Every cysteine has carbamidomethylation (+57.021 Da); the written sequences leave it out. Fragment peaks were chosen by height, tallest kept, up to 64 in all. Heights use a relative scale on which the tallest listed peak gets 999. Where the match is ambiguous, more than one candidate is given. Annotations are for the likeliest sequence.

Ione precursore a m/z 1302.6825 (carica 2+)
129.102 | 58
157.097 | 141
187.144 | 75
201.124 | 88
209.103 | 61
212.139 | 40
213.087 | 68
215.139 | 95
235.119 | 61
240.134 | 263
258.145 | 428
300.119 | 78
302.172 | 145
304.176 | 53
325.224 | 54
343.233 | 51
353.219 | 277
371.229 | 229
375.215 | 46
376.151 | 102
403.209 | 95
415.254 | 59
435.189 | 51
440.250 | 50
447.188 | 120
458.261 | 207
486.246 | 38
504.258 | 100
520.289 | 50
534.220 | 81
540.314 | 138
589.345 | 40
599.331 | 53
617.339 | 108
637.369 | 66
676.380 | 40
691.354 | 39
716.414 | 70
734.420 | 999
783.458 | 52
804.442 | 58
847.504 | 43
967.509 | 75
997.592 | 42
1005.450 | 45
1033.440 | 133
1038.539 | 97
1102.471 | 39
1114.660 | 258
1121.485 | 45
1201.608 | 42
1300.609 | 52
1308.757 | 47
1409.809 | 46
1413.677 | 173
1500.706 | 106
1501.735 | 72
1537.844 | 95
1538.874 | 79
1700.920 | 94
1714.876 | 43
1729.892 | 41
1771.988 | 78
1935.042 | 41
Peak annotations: [(540.314, "y5"), (637.369, "y6"), (734.420, "y7"), (847.504, "y8"), (1114.660, "y11"), (1308.757, "y13"), (1537.844, "y16"), (1700.920, "y17"), (157.097, "b1"), (258.145, "b2"), (371.229, "b3"), (458.261, "b4"), (716.414, "y7-H2O"), (240.134, "b2-H2O"), (353.219, "b3-H2O"), (440.250, "b4-H2O"), (129.102, "a1"), (343.233, "a3"), (187.144, "internal TI-CO"), (201.124, "internal IS"), (209.103, "internal HA"), (213.087, "internal PD"), (215.139, "internal TI"), (235.119, "internal HP"), (300.119, "internal SPD"), (302.172, "internal TIS"), (376.151, "internal PDY"), (403.209, "internal PPHA"), (447.188, "internal PDYA"), (504.258, "internal PPHAT"), (520.289, "internal PHATL"), (617.339, "internal PPHATL")]
Ranking: {"(carb)-LTISPDYAYGATGHPGIIPPHATLV": "99%"}
Elemental formula: C120H182N30O35
Share of listed intensity explained: 71%
Bond coverage: 12 of 24
Order taken from the database: P5-A8, G10-T12, G13-H14, P15-I17, H21-V25

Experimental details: Taxon: Homo sapiens. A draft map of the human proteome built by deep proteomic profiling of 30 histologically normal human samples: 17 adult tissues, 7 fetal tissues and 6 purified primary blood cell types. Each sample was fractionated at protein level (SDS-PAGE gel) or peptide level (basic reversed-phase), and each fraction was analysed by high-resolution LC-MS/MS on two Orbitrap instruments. The sample: clinical group: histologically normal; time: adult; material: monocytes; extract: basic reversed-phase peptide fractionation; method: basic reversed-phase fractionation, LTQ Orbitrap Elite; fraction: 02. Fragmentation technique: HCD.